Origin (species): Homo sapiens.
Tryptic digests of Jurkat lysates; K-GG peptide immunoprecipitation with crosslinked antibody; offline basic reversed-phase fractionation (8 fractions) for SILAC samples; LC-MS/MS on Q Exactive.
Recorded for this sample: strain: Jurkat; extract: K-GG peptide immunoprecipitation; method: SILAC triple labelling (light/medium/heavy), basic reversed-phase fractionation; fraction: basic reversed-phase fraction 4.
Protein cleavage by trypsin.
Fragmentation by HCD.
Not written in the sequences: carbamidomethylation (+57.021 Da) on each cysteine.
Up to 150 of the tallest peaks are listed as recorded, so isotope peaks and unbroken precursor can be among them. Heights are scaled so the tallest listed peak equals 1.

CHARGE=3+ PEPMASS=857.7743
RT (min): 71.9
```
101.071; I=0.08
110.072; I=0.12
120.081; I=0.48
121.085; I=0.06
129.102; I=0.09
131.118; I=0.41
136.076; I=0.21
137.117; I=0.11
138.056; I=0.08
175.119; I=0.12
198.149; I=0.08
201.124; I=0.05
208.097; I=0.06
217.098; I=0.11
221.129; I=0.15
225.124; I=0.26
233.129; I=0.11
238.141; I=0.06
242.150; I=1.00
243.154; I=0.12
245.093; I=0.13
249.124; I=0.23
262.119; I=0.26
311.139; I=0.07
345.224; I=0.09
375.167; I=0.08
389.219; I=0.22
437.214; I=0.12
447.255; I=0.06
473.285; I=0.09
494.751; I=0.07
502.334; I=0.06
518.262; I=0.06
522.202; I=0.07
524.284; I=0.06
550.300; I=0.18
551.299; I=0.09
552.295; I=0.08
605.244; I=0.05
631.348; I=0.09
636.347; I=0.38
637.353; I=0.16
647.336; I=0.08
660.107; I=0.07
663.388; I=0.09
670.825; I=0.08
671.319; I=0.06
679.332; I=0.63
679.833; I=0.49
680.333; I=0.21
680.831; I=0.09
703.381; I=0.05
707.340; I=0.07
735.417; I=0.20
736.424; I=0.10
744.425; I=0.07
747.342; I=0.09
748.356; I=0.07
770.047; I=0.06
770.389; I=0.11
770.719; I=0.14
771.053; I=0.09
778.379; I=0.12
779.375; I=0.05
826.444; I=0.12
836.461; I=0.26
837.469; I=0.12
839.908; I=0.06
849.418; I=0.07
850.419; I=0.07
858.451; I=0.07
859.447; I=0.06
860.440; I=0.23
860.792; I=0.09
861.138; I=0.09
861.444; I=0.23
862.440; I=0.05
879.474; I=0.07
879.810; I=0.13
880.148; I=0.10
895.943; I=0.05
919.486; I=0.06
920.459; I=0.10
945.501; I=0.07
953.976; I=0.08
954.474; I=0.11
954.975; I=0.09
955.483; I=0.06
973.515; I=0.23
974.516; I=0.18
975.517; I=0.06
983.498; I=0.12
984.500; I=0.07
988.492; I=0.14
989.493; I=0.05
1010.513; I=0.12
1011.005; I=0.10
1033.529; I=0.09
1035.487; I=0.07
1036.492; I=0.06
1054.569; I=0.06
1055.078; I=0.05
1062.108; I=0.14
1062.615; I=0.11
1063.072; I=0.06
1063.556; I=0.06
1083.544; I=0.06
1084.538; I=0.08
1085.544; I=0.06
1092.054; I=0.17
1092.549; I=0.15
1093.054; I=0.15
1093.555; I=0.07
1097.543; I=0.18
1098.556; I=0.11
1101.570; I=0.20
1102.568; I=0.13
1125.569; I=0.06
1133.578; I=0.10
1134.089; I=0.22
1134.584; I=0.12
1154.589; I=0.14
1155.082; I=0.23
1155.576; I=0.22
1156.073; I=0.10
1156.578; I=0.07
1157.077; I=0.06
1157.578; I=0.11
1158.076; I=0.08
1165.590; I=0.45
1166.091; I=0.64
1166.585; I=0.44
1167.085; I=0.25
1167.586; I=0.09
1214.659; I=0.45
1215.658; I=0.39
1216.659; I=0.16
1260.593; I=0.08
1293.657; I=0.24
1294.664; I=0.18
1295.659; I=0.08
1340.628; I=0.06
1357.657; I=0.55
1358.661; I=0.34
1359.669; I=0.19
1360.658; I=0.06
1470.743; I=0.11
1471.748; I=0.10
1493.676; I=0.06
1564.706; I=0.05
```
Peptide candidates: {"LQFYIGEHLLPYNM[+15.9949]TVYQAVR": 0.99}
PTMs: oxidation on M14
Molecular formula: C120H179N29O32S
Monoisotopic mass: 2570.2992 Da
Precursor mass error: +0.7 ppm
Intensity explained: 59%
Bonds covered: 15 of 20
Order taken from the database: L1-Q2, G6-H8, P11-Y12, A19-V20
Identified fragments:
| m/z | ion |
|---|---|
| 101.071 | imm. Q |
| 110.072 | imm. H |
| 120.081 | imm. F |
| 121.085 | imm. F iso1 |
| 136.076 | imm. Y |
| 175.119 | y1+ |
| 201.124 | int. TV |
| 225.124 | b2-NH3+ |
| 242.150 | b2+ |
| 243.154 | b2+ iso1 |
| 311.139 | int. FY |
| 345.224 | y3+ |
| 375.167 | int. PYN |
| 389.219 | b3+ |
| 437.214 | int. IGEH |
| 473.285 | y4+ |
| 494.751 | b8++ |
| 522.202 | int. PYNM[+15.9949] |
| 636.347 | y5+ |
| 637.353 | y5+ iso1 |
| 647.336 | y11-CH4SO++ |
| 670.825 | y11-NH3++ |
| 679.332 | y11++ |
| 679.833 | y11++ iso1 |
| 680.333 | y11++ iso2 |
| 680.831 | y11++ iso3 |
| 735.417 | y6+ |
| 736.424 | y6+ iso1 |
| 836.461 | y7+ |
| 837.469 | y7+ iso1 |
| 953.976 | y16++ |
| 954.474 | y16++ iso1 |
| 954.975 | y16++ iso2 |
| 955.483 | y16++ iso3 |
| 983.498 | y8+ |
| 984.500 | y8+ iso1 |
| 988.492 | b8+ |
| 989.493 | b8+ iso1 |
| 1010.513 | y17++ |
| 1084.538 | b9-NH3+ |
| 1085.544 | b9-NH3+ iso1 |
| 1092.054 | y18++ |
| 1092.549 | y18++ iso1 |
| 1093.054 | y18++ iso2 |
| 1093.555 | y18++ iso3 |
| 1097.543 | y9+ |
| 1101.570 | b9+ |
| 1102.568 | b9+ iso1 |
| 1165.590 | y19++ |
| 1166.091 | y19++ iso1 |
| 1166.585 | y19++ iso2 |
| 1167.085 | y19++ iso3 |
| 1214.659 | b10+ |
| 1215.658 | b10+ iso1 |
| 1216.659 | b10+ iso2 |
| 1293.657 | y11-CH4SO+ |
| 1294.664 | y11-CH4SO+ iso1 |
| 1295.659 | y11-CH4SO+ iso2 |
| 1340.628 | y11-NH3+ |
| 1357.657 | y11+ |
| 1358.661 | y11+ iso1 |
| 1359.669 | y11+ iso2 |
| 1470.743 | y12+ |
| 1471.748 | y12+ iso1 |